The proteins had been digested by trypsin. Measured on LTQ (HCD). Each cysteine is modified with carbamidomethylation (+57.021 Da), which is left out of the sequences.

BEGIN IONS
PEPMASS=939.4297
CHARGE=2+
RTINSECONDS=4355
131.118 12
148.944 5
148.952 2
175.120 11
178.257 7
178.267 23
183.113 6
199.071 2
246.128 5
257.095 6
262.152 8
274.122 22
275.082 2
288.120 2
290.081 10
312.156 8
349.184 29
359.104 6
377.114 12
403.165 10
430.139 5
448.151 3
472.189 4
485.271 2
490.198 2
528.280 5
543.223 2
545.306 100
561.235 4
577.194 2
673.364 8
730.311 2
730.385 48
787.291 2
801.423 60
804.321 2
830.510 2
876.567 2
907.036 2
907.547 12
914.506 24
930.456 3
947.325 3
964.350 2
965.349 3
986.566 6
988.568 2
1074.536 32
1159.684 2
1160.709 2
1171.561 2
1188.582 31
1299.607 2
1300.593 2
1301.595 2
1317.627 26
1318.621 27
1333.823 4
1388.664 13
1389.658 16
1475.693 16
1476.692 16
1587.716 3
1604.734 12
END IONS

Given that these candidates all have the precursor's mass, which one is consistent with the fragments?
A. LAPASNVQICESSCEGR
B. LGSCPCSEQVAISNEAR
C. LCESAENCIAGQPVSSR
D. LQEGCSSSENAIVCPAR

C = LCESAENCIAGQPVSSR. The matched b and y ions number 1 for A, 1 for B, 20 for C and 1 for D.

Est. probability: 0.99
Explained peaks: y1 +R (175.12) | y2 +S (262.15) | y3 +S (349.18) | y5 +PV (545.31) | y6 +Q (673.36) | y7 +G (730.39) | y8 +A (801.42) | y9 +I (914.51) | y10 +C (1074.54) | y11 +N (1188.58) | y12 +E (1317.63) | y13 +A (1388.66) | y14 +S (1475.69) | y15 +E (1604.73) | b2 +LC (274.12) | b3 +E (403.17) | b4 +S (490.20) | b5 +A (561.24) | b7 +EN (804.32) | b8 +C (964.35) | y5-NH3 (528.28) | y11-NH3 (1171.56) | y12-H2O (1299.61) | y12-NH3 (1300.59) | y15-NH3 (1587.72) | b4-H2O (472.19) | b5-H2O (543.22) | b7-NH3 (787.29) | b8-NH3 (947.33) | a2 (246.13) | internal-NC (275.08) | internal-ESA (288.12) | internal-CE (290.08) | internal-CES-H2O (359.10) | internal-CES (377.11) | internal-CESA (448.15) | b8 M+1 (965.35) | y12-NH3 M+1 (1301.60) | y12 M+1 (1318.62) | y13 M+1 (1389.66) | y14 M+1 (1476.69)